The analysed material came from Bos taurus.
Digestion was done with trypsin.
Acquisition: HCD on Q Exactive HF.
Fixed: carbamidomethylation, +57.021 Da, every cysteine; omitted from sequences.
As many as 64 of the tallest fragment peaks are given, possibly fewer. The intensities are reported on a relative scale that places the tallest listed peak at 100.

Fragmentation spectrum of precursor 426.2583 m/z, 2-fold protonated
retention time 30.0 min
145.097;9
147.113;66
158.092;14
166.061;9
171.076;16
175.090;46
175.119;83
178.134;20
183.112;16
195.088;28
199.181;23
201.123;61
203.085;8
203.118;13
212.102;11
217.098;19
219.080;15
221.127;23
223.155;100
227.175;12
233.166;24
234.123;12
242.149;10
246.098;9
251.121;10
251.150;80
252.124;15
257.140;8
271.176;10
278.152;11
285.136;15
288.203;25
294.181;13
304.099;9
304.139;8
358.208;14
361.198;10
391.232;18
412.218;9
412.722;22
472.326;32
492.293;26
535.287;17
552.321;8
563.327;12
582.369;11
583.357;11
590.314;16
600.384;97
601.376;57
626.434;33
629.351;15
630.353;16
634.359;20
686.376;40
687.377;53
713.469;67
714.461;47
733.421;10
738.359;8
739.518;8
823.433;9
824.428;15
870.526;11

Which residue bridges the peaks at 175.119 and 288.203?
Gap of 113.084 observed, consistent with residue mass 113.084 for leucine or isoleucine (L/I).

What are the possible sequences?
#1 HLELAIR [confident]

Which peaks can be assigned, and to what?
y1 at 175.12 | y2 at 288.20 | y4 at 472.33 | y5 at 601.38 | y6 at 714.46 | b2 at 251.15 | y1-NH3 at 158.09 | y2-NH3 at 271.18 | y5-H2O at 583.36 | a2 at 223.16
Further peaks fit a co-eluting peptide: FNGSHVVGSPFK, 3+, precursor 425.89. Ions: y1 at 147.11 | y2 at 294.18 | y3 at 391.23 | y5 at 535.29 | y6 at 634.36 | y7 at 733.42